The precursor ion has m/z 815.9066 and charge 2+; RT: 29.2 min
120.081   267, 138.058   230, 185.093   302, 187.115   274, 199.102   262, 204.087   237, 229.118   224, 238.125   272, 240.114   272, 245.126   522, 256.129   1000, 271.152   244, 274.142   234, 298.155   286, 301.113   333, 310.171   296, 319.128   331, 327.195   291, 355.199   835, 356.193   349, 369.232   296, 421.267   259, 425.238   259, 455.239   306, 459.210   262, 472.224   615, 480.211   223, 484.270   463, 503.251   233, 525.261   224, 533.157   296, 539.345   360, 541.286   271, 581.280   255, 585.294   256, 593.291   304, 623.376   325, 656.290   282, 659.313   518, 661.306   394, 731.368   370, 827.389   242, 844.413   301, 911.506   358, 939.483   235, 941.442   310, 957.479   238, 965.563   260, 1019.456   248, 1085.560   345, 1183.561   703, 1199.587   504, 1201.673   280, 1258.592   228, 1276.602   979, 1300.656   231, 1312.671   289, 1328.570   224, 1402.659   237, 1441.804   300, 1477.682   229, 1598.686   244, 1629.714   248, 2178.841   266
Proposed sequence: SPAVPFSGTIQGGLQDG
Posterior probability: 90%
PTMs: none | Calculated mass: 1629.7999 Da | Mass error: -0.7 ppm | Matched intensity: 31% | Backbone bonds with an ion: 7 of 16
Peak labels:
120.081   267 (imm F), 138.058   230 (?), 185.093   302 (b2), 187.115   274 (?), 199.102   262 (?), 204.087   237 (?), 229.118   224 (?), 238.125   272 (?), 240.114   272 (?), 245.126   522 (?), 256.129   1000 (b3), 271.152   244 (?), 274.142   234 (?), 298.155   286 (?), 301.113   333 (y3-H2O), 310.171   296 (?), 319.128   331 (y3), 327.195   291 (?), 355.199   835 (b4), 356.193   349 (int. IQGG), 369.232   296 (?), 421.267   259 (?), 425.238   259 (?), 455.239   306 (?), 459.210   262 (?), 472.224   615 (?), 480.211   223 (?), 484.270   463 (?), 503.251   233 (?), 525.261   224 (?), 533.157   296 (?), 539.345   360 (?), 541.286   271 (?), 581.280   255 (?), 585.294   256 (?), 593.291   304 (?), 623.376   325 (?), 656.290   282 (y7-H2O), 659.313   518 (?), 661.306   394 (?), 731.368   370 (?), 827.389   242 (?), 844.413   301 (b9), 911.506   358 (?), 939.483   235 (b10-H2O), 941.442   310 (?), 957.479   238 (?), 965.563   260 (?), 1019.456   248 (?), 1085.560   345 (b11), 1183.561   703 (?), 1199.587   504 (b13), 1201.673   280 (?), 1258.592   228 (y13-H2O), 1276.602   979 (y13), 1300.656   231 (?), 1312.671   289 (b14), 1328.570   224 (?), 1402.659   237 (?), 1441.804   300 (?), 1477.682   229 (?), 1598.686   244 (?), 1629.714   248 (?), 2178.841   266 (?)

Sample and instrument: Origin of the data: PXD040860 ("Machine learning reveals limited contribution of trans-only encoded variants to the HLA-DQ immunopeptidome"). The sample was prepared from Homo sapiens. Sample conditions: run type: fraction series; strain: IHW09052; material: HLA-homozygous B lymphoblastoid cells; medium: RPMI with 15% fetal bovine serum and sodium pyruvate; extract: HLA-DQ-bound peptides (SPVL3 antibody affinity eluate); fraction: RP-HPLC fraction 22. No protease step here; the peptides were measured undigested. Mass spectrometer: TripleTOF 5600.